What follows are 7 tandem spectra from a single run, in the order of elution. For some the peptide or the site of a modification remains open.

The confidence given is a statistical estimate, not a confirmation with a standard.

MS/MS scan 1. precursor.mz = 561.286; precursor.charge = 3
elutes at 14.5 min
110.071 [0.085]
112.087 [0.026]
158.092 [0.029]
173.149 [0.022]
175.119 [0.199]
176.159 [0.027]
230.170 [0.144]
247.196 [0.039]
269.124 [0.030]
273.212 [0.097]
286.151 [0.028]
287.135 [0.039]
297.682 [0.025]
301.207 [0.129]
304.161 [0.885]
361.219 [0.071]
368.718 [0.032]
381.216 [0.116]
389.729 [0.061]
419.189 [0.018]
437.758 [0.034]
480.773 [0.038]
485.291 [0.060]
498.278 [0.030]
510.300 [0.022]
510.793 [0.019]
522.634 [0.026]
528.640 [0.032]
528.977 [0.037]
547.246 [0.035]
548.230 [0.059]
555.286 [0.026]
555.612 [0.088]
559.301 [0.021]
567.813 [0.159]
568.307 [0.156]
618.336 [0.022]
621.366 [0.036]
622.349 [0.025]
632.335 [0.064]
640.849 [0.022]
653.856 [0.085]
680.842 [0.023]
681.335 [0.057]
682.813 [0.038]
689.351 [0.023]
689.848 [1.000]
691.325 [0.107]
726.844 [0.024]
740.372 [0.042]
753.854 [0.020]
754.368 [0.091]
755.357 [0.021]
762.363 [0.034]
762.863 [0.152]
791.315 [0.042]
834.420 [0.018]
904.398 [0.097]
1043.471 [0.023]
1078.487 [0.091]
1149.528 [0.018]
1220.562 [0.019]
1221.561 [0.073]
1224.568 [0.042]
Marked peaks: 175.12 is y1+, 304.16 is y2+, 419.19 is y3+, 548.23 is y4+, 791.32 is y6+, 904.40 is y7+, 691.33 is y11++, 301.21 is b1+, 485.29 is b3+, 622.35 is b4+, 389.73 is b5++, 510.30 is b7++, 567.81 is b8++, 632.34 is b9++, 689.85 is b10++, 754.37 is b11++, 158.09 is y1-NH3+, 286.15 is y2-H2O+, 287.14 is y2-NH3+, 1043.47 is y8-NH3+, 682.81 is y11-NH3++, 381.22 is b5-NH3++, 437.76 is b6-NH3++, 559.30 is b8-NH3++, 680.84 is b10-H2O++, 681.34 is b10-NH3++, 273.21 is a1+, 555.29 is precursor-H2O+++, 555.61 is precursor-NH3+++, 110.07 is imm(H), 112.09 is imm(R-NH3), 230.17 is cleaved tag
Peptide: [+229.1629]-APSHRLQDQ[+0.9840]DER
Chance of being right: 0.75
Other candidates: [+229.1629]-APSHRLQ[+0.9840]DQDER, probability 0.20
Protein: Histidine-rich calcium-binding protein (Hrc, Q9WVE4) | Protein's organism: Mus musculus

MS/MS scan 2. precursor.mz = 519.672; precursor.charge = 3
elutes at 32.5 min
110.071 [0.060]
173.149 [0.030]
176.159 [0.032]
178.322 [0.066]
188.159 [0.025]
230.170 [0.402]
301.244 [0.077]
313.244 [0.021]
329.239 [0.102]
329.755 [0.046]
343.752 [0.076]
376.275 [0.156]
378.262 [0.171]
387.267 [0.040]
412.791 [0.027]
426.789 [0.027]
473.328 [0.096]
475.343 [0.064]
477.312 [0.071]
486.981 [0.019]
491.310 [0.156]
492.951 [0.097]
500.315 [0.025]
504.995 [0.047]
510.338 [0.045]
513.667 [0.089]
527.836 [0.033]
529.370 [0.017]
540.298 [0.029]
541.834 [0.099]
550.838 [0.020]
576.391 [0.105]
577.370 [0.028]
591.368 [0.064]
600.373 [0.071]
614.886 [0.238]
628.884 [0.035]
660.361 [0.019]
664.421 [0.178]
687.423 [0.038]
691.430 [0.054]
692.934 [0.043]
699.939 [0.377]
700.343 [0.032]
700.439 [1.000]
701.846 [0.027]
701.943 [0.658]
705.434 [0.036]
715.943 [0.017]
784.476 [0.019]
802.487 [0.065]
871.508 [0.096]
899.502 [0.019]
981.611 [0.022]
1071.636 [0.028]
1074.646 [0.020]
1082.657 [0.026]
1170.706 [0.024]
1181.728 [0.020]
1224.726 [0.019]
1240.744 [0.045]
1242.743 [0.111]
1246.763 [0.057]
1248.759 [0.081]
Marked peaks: 376.28 is y1+, 475.34 is y2+, 576.39 is y3+, 705.43 is y4+, 802.49 is y5+, 871.51 is y6+, 614.89 is y7++, 329.24 is b1+, 343.75 is b2++, 378.26 is b3++, 426.79 is b4++, 981.61 is b5+, 491.31 is b5++, 1082.66 is b6+, 541.83 is b6++, 1181.73 is b7+, 591.37 is b7++, 687.42 is y4-H2O+, 784.48 is y5-H2O+, 301.24 is a1+, 513.67 is precursor-H2O+++, 230.17 is cleaved tag
Peptide: [+229.1629]-VK[+229.1629]S[-18.0106]PETVK[+229.1629]
Chance of being right: 0.90
Other candidates: nothing close
Modified residues: a TMT 6/10/11-plex tag on the N-terminus, a TMT 6/10/11-plex tag on K2, dehydration on S3 and a TMT 6/10/11-plex tag on K8 | Molecular formula: C63[13C]12H128N13[15N]3O18 | Calculated monoisotopic mass: 1555.9906 Da | Share of listed intensity explained: 36% | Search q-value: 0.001 | Protein: Titin (Ttn, A2ASS6) | Protein's organism: Mus musculus | Order taken from the database: none

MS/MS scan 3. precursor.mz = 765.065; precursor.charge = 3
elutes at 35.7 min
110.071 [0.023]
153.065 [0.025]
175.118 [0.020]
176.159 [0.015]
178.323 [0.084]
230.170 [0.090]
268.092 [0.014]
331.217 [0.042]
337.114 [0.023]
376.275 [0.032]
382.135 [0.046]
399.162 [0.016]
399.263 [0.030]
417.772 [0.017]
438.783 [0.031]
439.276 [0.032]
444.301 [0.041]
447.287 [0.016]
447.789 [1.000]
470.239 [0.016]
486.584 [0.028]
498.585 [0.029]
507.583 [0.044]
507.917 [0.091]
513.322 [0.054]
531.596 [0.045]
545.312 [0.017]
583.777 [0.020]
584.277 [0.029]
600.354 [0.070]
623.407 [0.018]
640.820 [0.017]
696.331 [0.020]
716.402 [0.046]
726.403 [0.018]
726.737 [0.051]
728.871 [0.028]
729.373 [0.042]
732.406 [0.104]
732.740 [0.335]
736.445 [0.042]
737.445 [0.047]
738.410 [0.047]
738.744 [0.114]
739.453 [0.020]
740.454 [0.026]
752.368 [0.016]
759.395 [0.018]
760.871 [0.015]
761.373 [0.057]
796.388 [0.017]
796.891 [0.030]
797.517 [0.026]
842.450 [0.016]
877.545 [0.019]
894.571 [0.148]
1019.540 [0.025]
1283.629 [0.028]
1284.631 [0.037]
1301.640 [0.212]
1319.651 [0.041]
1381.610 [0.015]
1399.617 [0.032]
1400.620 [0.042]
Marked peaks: 175.12 is y1+, 797.52 is y5+, 399.26 is y5++, 894.57 is y6+, 447.79 is y6++, 331.22 is b1+, 444.30 is b2+, 1399.62 is b11+, 877.55 is y6-NH3+, 439.28 is y6-NH3++, 513.32 is b3-H2O+, 600.35 is b4-H2O+, 1301.64 is b11-H3PO4+, 1381.61 is b11-H2O+, 732.41 is precursor-H3PO4+++, 759.40 is precursor-NH3+++, 623.41 is internal PPK[+229.1629]A, 230.17 is cleaved tag, 1400.62 is b11+ isotope
Peptide: [+229.1629]-TLSSPT[+79.9663]GTETN[+0.9840]PPK[+229.1629]APR
Chance of being right: 0.60
Other candidates: nothing close

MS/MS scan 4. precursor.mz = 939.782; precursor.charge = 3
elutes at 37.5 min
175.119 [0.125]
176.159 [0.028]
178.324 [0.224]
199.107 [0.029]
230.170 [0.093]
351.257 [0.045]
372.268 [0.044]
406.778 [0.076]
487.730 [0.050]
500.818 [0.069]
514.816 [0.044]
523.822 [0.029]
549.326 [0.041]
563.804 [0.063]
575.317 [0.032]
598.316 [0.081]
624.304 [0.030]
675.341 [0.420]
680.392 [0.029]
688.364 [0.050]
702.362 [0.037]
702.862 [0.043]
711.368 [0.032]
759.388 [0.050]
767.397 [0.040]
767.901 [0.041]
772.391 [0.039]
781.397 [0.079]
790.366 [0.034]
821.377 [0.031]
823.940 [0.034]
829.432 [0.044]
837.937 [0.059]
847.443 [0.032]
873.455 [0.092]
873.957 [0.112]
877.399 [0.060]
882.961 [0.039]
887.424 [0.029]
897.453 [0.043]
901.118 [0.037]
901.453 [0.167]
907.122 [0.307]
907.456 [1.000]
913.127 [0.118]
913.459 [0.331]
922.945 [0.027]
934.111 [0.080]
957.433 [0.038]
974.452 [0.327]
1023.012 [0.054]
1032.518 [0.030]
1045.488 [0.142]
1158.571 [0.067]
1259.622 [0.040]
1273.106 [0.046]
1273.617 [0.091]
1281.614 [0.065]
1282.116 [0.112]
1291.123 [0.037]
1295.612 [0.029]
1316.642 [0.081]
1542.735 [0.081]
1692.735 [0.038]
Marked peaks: 175.12 is y1+, 675.34 is y6+, 372.27 is b2++, 563.80 is b5++, 406.78 is b3-H3PO4++, 514.82 is b5-H3PO4++, 702.36 is b8-H3PO4++, 781.40 is b10-H3PO4++, 821.38 is b10-H2O++, 837.94 is b11-H3PO4++, 873.46 is b12-H3PO4++, 913.46 is b12-H2O++, 1158.57 is b18-H3PO4++, 230.17 is cleaved tag, 702.86 is b8-H3PO4++ isotope, 873.96 is b12-H3PO4++ isotope
Peptide: [+229.1629]-K[+229.1629]RS[+79.9663]SEC[+45.9877]PEGTLAPSNGQSVER at M+1
Chance of being right: 0.45
Other candidates: [+229.1629]-K[+229.1629]RSSEC[+45.9877]PEGTLAPS[+79.9663]N[+0.9840]GQSVER, probability 0.10

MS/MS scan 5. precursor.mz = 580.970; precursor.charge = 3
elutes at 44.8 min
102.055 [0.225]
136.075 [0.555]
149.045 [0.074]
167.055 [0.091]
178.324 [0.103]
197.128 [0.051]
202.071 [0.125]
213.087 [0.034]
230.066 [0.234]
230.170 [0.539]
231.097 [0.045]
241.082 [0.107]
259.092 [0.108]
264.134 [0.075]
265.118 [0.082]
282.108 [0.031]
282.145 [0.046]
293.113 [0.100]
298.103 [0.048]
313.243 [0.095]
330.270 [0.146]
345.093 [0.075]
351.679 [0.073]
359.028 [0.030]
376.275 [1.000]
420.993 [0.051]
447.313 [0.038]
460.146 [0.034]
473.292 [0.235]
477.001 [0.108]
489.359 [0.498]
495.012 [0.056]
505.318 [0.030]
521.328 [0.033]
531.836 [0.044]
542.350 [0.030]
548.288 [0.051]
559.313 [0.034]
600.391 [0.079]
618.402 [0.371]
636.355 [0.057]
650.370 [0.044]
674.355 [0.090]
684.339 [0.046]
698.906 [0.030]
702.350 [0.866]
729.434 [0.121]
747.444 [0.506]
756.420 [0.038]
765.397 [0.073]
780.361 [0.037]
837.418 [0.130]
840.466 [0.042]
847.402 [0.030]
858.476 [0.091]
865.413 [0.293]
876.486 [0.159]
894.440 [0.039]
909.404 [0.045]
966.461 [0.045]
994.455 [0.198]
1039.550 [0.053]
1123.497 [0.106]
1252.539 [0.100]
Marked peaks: 376.28 is y1+, 489.36 is y2+, 618.40 is y3+, 747.44 is y4+, 876.49 is y5+, 1039.55 is y6+, 702.35 is b3+, 351.68 is b3++, 865.41 is b4+, 994.46 is b5+, 1123.50 is b6+, 1252.54 is b7+, 600.39 is y3-H2O+, 729.43 is y4-H2O+, 858.48 is y5-H2O+, 684.34 is b3-H2O+, 847.40 is b4-H2O+, 674.36 is a3+, 837.42 is a4+, 966.46 is a5+, 231.10 is internal EE-CO, 241.08 is internal EE-H2O, 259.09 is internal EE, 265.12 is internal YE-CO, 293.11 is internal YE, 102.06 is imm(E), 136.08 is imm(Y), 230.17 is cleaved tag
Peptide: [+229.1629]-EDK[+100.0160]YEEEIK[+229.1629]
Chance of being right: 0.90
Other candidates: nothing close
Modified residues: a TMT 6/10/11-plex tag on the N-terminus, succinylation on K3 and a TMT 6/10/11-plex tag on K9 | Molecular formula: C71[13C]8H123N13[15N]2O28 | Calculated monoisotopic mass: 1739.8871 Da | Share of listed intensity explained: 73% | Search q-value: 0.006 | Order taken from the database: E1-K3

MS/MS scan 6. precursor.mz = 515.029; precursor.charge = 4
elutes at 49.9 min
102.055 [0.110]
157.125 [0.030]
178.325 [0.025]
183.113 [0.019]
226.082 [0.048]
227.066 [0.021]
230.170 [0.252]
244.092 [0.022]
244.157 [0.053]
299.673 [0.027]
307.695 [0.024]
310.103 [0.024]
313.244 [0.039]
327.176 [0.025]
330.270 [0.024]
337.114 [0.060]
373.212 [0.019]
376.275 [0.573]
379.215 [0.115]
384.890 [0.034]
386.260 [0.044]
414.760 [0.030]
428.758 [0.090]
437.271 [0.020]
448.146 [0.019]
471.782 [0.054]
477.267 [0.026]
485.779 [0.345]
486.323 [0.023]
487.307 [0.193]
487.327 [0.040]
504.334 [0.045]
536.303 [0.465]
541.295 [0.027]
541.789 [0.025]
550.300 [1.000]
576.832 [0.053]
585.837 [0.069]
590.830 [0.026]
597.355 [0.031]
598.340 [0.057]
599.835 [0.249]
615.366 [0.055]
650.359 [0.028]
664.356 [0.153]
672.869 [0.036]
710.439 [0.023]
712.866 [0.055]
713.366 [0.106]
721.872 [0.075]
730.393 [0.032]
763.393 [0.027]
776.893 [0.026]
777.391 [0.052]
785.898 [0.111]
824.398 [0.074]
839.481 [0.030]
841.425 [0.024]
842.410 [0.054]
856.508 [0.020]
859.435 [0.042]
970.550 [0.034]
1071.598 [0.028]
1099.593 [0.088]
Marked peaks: 376.28 is y1+, 504.33 is y2+, 730.39 is y4+, 859.44 is y5+, 307.70 is b3++, 856.51 is b5+, 428.76 is b5++, 970.55 is b6+, 485.78 is b6++, 1099.59 is b7+, 550.30 is b7++, 599.84 is b8++, 664.36 is b9++, 712.87 is b10++, 777.39 is b11++, 486.32 is y2-H2O+, 487.31 is y2-NH3+, 244.16 is y2-NH3++, 615.37 is y3-H2O+, 713.37 is y4-NH3+, 842.41 is y5-NH3+, 597.36 is b3-NH3+, 710.44 is b4-NH3+, 839.48 is b5-NH3+, 477.27 is b6-NH3++, 541.30 is b7-H2O++, 541.79 is b7-NH3++, 590.83 is b8-H2O++, 1071.60 is a7+, 226.08 is internal EN-H2O, 227.07 is internal EN[-17.0265], 244.09 is internal EN, 102.06 is imm(E), 230.17 is cleaved tag
Peptide: [+229.1629]-VRELENEVEN[-17.0265]EQK[+229.1629]
Chance of being right: 0.75
Other candidates: nothing close

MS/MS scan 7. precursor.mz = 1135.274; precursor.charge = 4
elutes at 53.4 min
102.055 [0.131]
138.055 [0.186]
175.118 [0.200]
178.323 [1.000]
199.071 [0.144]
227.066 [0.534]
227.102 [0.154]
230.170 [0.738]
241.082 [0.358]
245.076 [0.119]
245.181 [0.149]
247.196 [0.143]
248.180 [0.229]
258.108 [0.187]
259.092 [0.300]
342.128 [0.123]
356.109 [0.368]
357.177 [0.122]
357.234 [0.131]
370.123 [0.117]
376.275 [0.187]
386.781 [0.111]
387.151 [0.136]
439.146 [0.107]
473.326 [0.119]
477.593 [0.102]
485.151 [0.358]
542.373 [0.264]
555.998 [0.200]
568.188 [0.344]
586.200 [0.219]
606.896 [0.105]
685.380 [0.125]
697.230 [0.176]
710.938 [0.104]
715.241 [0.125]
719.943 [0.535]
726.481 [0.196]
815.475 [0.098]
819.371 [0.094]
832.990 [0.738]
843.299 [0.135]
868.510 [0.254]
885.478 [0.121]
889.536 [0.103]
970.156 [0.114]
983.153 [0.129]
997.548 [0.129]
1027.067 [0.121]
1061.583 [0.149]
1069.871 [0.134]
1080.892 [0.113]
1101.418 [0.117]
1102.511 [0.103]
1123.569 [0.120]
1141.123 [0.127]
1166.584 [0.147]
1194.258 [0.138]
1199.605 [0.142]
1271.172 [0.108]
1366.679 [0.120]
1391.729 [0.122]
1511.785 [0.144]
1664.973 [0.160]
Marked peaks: 376.28 is y1+, 473.33 is y2+, 726.48 is y4+, 542.37 is y5++, 606.90 is y6++, 719.94 is y8++, 1664.97 is y10+, 832.99 is y10++, 868.51 is y11++, 997.55 is y13++, 1061.58 is y14++, 710.94 is y8-H2O++, 357.18 is internal EVQ, 387.15 is internal EEQ, 102.06 is imm(E), 230.17 is cleaved tag
Peptide: [+229.1629]-QVEEQY[+79.9663]EEEEEAQEEEVQEEAPEPEEK[+229.1629]PRPK[+229.1629]
Chance of being right: 0.90
Other candidates: nothing close
Modified residues: a TMT 6/10/11-plex tag on the N-terminus, phosphorylation on Y6, a TMT 6/10/11-plex tag on K27 and a TMT 6/10/11-plex tag on K31 | Molecular formula: C182[13C]12H301N43[15N]3O76P | Calculated monoisotopic mass: 4537.1154 Da | Share of listed intensity explained: 31% | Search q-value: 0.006 | Protein: Isoform B1e16 of Troponin T, fast skeletal muscle (Tnnt3, Q9QZ47-7) | Protein's organism: Mus musculus | Order taken from the database: Q1-V17, P22-E23, P24-E25, P28-R29

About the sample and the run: The sample was taken from Mus musculus. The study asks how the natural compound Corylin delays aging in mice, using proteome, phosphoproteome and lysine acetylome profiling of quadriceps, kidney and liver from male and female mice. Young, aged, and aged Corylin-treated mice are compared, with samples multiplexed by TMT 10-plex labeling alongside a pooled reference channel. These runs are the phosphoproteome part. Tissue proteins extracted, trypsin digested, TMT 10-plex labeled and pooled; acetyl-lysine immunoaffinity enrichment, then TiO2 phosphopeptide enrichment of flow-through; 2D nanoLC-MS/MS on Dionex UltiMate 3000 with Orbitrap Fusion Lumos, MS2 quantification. The sample was digested using trypsin. Instrument = Orbitrap Fusion Lumos.